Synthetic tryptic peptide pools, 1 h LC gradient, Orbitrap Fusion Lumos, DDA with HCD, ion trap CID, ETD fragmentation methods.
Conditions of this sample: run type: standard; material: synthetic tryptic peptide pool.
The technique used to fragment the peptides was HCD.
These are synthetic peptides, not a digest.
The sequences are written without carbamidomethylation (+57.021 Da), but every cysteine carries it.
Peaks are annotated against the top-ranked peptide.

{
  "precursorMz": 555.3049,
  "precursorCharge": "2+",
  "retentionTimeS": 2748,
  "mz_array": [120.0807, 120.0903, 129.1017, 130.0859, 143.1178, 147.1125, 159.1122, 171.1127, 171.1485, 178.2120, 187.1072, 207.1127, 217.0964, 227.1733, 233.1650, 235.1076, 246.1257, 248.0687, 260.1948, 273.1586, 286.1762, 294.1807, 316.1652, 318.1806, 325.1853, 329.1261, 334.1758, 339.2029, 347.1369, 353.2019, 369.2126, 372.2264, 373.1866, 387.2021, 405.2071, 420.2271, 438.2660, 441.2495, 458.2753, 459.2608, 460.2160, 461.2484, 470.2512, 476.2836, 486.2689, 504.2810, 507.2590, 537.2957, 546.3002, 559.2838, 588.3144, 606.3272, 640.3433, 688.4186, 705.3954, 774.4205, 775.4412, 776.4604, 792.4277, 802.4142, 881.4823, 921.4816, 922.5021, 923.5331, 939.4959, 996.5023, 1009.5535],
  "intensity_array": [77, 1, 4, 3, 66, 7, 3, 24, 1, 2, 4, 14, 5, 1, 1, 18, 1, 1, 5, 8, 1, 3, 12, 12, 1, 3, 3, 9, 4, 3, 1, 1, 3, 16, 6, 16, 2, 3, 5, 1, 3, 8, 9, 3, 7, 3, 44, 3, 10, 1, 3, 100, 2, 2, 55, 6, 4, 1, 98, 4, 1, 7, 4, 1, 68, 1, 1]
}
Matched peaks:
147.1125,y1 +K
260.1948,y2 +L
420.2271,y3 +C
507.2590,y4 +S
606.3272,y5 +V
705.3954,y6 +V
353.2019,y6^2
792.4277,y7 +S
939.4959,y8 +F
470.2512,y8^2
171.1127,b2 +GI
318.1806,b3 +F
504.2810,b5 +SV
129.1017,y1-H2O
130.0859,y1-NH3
588.3144,y5-H2O
774.4205,y7-H2O
921.4816,y8-H2O
461.2484,y8-H2O^2
387.2021,b4-H2O
486.2689,b5-H2O
143.1178,a2
476.2836,a5
546.3002,p-H2O^2
159.1122,int SV-CO
187.1072,int SV
207.1127,int FS-CO
217.0964,int FS-H2O
235.1076,int FS
248.0687,int SC
286.1762,int SVV
316.1652,int FSV-H2O
329.1261,int VSC-H2O
334.1758,int FSV
347.1369,int VSC
460.2160,int VSCL
120.0807,immonium F
Sequence: GIFSVVSCLK - firm, 99%
Mods: only the fixed ones
Chemical formula: C50H84N12O14S
Monoisotopic mass: 1108.5951 Da
Bonds covered: 8 of 9
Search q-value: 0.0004
Cleavage: one end was not made by the enzyme
Order taken from the database: G1-I2